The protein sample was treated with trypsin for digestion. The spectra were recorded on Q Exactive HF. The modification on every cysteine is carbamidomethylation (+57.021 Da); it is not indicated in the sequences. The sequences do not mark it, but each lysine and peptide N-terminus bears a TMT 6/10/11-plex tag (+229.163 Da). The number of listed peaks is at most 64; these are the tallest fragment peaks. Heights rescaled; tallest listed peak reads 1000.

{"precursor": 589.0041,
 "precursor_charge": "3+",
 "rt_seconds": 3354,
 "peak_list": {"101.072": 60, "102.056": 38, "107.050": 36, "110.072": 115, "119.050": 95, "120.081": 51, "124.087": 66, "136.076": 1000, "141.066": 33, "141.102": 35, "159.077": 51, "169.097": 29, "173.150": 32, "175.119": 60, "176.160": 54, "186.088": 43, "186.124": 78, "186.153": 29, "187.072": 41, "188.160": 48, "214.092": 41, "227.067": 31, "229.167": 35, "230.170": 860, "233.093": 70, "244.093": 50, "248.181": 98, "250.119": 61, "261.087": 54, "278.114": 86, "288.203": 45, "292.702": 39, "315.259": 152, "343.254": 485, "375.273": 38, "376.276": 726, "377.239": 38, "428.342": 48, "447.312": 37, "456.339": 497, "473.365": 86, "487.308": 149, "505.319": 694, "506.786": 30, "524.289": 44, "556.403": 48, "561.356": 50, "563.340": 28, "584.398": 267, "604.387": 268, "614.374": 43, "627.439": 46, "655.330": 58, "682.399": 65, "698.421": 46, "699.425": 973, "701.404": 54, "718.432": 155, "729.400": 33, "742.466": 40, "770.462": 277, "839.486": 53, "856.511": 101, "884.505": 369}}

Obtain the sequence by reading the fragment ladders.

Precursor record: m/z 589.0041 | charge 3+ | neutral mass 1763.990 Da.

y ions read from the C-terminal end; the starting point is water plus a proton (19.018):
y1 376.276: +357.258 = K(+229.16)
y2 505.319: +129.043 = E
y3 604.387: +99.068 = V
y4 718.432: +114.045 = N
How far from the last y ion to MH+? 1046.57 = an unassigned stretch

From the N-terminus, the b series, with one proton (1.007) as its origin:
b1 343.254: +342.247 = L/I with the terminal +229.16
b2 456.339: +113.085 = L/I
b3 584.398: +128.059 = Q
b4 699.425: +115.027 = D
b5 770.462: +71.037 = A
b6 884.505: +114.043 = N

From b 884.505, y 718.432 and the neutral mass: 163.07 = Y

matched_peptide = LLQDANYNVEK; calculated_mass = 1763.982 Da. The masses do not tell L from I, so that choice is not read from the ladders.

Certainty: 99%
Matched peaks: 136.08 [imm Y], 699.43 [b4+], 230.17 [tag ion], 376.28 [y1+], 505.32 [y2+], 456.34 [b2+], 343.25 [b1+], 884.51 [b6+], 770.46 [b5+], 604.39 [y3+], 584.40 [b3+], 718.43 [y4+], 315.26 [a1+], 487.31 [y2-H2O+], 856.51 [a6+], 278.11 [internal NY], 682.40 [b4-NH3+], 250.12 [internal NY-CO], 101.07 [imm Q], 655.33 [y9++], 701.40 [y4-NH3+], 159.08 [internal DA-CO], 244.09 [internal QD], 428.34 [a2+], 556.40 [a3+], 186.09 [internal AN], 187.07 [internal DA], 742.47 [a5+], 102.06 [imm E]